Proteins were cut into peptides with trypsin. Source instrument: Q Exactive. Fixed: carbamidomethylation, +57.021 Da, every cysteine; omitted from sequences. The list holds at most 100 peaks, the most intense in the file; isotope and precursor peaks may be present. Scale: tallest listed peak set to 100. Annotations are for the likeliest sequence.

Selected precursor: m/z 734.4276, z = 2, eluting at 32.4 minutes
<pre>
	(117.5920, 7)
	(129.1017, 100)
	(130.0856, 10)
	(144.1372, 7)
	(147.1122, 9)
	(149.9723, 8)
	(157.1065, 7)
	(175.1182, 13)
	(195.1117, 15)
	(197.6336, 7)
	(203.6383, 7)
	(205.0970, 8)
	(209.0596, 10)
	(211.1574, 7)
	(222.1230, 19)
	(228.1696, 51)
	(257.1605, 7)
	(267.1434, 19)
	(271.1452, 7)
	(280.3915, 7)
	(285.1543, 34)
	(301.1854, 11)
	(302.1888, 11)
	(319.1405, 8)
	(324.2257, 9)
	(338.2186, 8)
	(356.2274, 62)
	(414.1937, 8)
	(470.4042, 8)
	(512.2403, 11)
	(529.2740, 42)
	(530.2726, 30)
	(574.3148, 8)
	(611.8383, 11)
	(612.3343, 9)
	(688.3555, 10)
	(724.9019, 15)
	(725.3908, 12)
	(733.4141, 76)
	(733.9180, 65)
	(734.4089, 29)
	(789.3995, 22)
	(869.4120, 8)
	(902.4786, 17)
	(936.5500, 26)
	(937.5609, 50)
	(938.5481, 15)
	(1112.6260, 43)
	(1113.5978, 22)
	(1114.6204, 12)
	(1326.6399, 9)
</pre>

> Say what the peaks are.
129.1017 -> y1-H2O, 130.0856 -> y1-NH3, 147.1122 -> y1, 228.1696 -> b2, 257.1605 -> y2-H2O, 324.2257 -> internal-PIL, 338.2186 -> b3-H2O, 356.2274 -> b3, 414.1937 -> internal-NADL, 574.3148 -> y5, 611.8383 -> y11-H2O++, 612.3343 -> y11-H2O++ 13C, 688.3555 -> y6, 789.3995 -> y7, 902.4786 -> y8, 1112.6260 -> y10

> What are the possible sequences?
VKQPILTNADLQK (0.99)

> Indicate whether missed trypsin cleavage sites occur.
After K2; 1 in total.

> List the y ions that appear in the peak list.
y1, y5, y6, y7, y8 and y10.

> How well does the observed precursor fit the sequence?
The computed m/z is 734.4301; the error is therefore -3.4 ppm.